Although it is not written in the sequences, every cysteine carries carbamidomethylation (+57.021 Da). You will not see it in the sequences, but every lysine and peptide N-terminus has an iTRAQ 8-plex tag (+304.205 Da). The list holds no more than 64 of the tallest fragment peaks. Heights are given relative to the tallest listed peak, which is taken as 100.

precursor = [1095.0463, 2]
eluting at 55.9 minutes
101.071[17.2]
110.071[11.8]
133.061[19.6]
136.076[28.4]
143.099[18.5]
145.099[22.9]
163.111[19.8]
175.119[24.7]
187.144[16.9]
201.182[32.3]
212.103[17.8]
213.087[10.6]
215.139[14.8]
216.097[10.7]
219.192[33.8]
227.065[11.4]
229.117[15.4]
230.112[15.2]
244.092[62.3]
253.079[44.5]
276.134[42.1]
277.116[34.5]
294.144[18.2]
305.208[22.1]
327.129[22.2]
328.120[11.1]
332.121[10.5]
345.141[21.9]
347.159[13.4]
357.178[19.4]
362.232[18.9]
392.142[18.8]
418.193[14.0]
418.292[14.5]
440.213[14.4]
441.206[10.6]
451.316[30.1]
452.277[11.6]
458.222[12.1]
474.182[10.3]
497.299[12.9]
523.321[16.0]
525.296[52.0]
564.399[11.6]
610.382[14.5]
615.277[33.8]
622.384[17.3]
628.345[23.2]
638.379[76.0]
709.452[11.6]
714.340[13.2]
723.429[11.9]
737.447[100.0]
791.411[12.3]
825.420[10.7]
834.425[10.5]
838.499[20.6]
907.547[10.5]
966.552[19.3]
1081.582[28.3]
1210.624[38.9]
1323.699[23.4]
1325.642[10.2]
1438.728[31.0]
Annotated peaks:
ion	m/z
immonium Q	101.071
immonium Y	136.076
y2-H2O	276.134
y2-NH3	277.116
y2	294.144
int TQD-H2O	327.129
int TQD	345.141
int LDQ	357.178
b1	362.232
y3-NH3	392.142
int LDQT	458.222
int TQDE	474.182
a2	497.299
b2	525.296
a3	610.382
b3	638.379
a4	709.452
b4	737.447
b5	838.499
b6	966.552
b7	1081.582
b8	1210.624
b9	1323.699
b10	1438.728
Leading candidate: GYLVTQDELDQTLDQF (confident, 99%)
Molecular formula: C90[13C]7H149N22[15N]O34
Mass error: -2.8 ppm
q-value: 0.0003
From protein: DNA-directed RNA polymerases I, II, and III subunit RPABC1 (C7M84_014735, A0A3R7PI13)
Protein's organism: Penaeus vannamei
Measured neutral mass: 2188.078 Da
Specificity: one end was not made by the enzyme
Residues whose order the peaks leave open: Q11-D14, Q15-F16

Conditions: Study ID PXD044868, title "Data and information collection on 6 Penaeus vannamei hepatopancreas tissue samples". The biological source of the sample is Penaeus vannamei. Conditions of this sample: material: hepatopancreas; treatment: white spot syndrome virus infection; time: 12 h post infection. Digest: trypsin. Measurements were performed with Q Exactive HF as the instrument.